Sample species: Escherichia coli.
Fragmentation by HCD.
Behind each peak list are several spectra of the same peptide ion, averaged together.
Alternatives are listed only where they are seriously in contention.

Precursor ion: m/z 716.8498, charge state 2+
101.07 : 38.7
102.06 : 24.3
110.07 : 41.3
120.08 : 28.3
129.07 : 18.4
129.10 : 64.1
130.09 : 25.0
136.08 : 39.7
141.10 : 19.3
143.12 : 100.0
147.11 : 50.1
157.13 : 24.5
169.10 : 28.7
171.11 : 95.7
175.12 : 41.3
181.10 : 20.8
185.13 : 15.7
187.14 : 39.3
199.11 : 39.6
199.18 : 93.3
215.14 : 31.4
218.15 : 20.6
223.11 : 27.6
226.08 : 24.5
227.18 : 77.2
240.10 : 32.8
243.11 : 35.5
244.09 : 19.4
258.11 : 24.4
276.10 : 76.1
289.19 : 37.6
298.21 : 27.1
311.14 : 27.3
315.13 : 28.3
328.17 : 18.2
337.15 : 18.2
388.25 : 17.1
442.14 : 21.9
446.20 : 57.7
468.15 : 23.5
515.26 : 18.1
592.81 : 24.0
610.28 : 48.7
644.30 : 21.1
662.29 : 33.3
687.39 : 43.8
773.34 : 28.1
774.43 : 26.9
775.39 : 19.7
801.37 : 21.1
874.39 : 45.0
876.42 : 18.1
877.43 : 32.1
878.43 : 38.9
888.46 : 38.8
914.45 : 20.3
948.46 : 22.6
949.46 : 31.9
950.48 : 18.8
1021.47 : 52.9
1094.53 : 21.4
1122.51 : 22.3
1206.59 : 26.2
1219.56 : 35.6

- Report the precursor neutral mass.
  In daltons, 1431.685, from (m/z − 1.00728) × 2.

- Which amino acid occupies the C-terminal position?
  K, that is, lysine.

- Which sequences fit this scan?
  1) GLENMNSPAMVAAK | very high

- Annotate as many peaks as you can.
  Imm-E = 102.06, y1-H2O = 129.10, y1-NH3 = 130.09, a2 = 143.12, y1 = 147.11, b2 = 171.11, y2 = 218.15, y3 = 289.19, y4 = 388.25, y7 = 687.39, y9 = 888.46

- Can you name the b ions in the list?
  b2.

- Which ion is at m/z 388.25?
  m/z 388.25 is labelled y4, which refers to the last 4 residues (VAAK), charge 1+.

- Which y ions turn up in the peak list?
  y1, y2, y3, y4, y7 and y9.

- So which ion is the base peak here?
  m/z 143.12 represents a2, namely the first 2 residues (GL), charge 1+, minus CO.